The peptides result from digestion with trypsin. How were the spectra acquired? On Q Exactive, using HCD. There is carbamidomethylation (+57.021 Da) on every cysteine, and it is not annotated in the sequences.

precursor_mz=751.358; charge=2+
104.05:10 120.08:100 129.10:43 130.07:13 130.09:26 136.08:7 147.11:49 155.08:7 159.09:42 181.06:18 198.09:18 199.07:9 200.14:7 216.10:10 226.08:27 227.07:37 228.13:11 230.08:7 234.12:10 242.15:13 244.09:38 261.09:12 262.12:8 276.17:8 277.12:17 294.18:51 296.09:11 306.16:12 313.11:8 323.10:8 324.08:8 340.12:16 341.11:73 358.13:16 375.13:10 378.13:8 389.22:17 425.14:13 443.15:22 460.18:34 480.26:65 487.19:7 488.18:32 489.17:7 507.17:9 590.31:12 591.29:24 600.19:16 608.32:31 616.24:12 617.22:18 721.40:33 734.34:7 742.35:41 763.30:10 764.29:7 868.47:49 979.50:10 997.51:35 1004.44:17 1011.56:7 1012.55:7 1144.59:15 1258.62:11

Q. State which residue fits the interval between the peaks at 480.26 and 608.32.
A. The match is glutamine (Q): gap 128.06, residue mass 128.06.

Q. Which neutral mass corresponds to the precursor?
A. Take the m/z, subtract 1.00728, multiply what remains by 2, and you get 1500.701 Da.

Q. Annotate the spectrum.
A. 147.11 -> y1 | 294.18 -> y2 | 480.26 -> y3 | 608.32 -> y4 | 721.40 -> y5 | 868.47 -> y6 | 997.51 -> y7 | 1144.59 -> y8 | 1258.62 -> y9 | 244.09 -> b2 | 358.13 -> b3 | 129.10 -> y1-H2O | 130.09 -> y1-NH3 | 276.17 -> y2-H2O | 590.31 -> y4-H2O | 591.29 -> y4-NH3 | 979.50 -> y7-H2O | 226.08 -> b2-H2O | 227.07 -> b2-NH3 | 340.12 -> b3-H2O | 341.11 -> b3-NH3 | 487.19 -> b4-H2O | 488.18 -> b4-NH3 | 616.24 -> b5-H2O | 617.22 -> b5-NH3 | 763.30 -> b6-H2O | 764.29 -> b6-NH3 | 1004.44 -> b8-H2O | 216.10 -> a2 | 742.35 -> p-H2O++ | 230.08 -> internal-DN | 234.12 -> internal-NF-CO | 242.15 -> internal-LQ | 262.12 -> internal-NF | 277.12 -> internal-FE | 389.22 -> internal-FLQ | 120.08 -> imm(F) | 159.09 -> imm(W)

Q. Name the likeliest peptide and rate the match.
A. QDNFEFLQWFK
Chance of being right: 99%

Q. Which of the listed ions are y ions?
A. y1, y2, y3, y4, y5, y6, y7, y8 and y9.

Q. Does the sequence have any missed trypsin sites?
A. No, none.

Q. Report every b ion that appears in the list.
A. b2 and b3.